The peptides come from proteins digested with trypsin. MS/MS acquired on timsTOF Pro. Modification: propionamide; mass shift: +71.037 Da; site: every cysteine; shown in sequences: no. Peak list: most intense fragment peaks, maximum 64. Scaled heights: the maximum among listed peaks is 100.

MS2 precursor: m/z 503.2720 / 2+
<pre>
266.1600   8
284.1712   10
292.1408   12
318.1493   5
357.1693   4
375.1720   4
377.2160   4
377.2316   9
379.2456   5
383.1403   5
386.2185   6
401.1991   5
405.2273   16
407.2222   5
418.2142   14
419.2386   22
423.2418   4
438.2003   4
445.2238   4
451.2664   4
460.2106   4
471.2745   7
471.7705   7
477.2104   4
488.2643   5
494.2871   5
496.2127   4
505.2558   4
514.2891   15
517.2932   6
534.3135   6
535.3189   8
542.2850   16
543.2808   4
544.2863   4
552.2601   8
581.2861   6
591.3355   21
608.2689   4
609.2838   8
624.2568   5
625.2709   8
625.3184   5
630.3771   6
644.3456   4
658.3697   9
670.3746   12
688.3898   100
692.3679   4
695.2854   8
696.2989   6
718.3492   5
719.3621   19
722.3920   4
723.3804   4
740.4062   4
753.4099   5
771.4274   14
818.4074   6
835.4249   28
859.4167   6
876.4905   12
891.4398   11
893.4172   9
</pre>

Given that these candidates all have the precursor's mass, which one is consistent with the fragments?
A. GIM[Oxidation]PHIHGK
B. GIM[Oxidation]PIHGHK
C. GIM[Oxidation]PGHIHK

C fits best. Compare the matched b and y ions: 7 for A, 7 for B and 9 for C.

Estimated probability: 99%
Fragment annotation: 284.1712 = y(2) | 534.3135 = y(4) | 591.3355 = y(5) | 688.3898 = y(6) | 835.4249 = y(7) | 418.2142 = y(7)^2+ | 318.1493 = b(3) | 609.2838 = b(6) | 859.4167 = b(8) | 266.1600 = y(2)-18 | 379.2456 = y(3)-18 | 517.2932 = y(4)-17 | 771.4274 = y(7)-64 | 818.4074 = y(7)-17 | 386.2185 = y(7)-64^2+ | 658.3697 = b(7)-64 | 581.2861 = a(6) | 292.1408 = internal-PGH | 405.2273 = internal-PGHI | 542.2850 = internal-PGHIH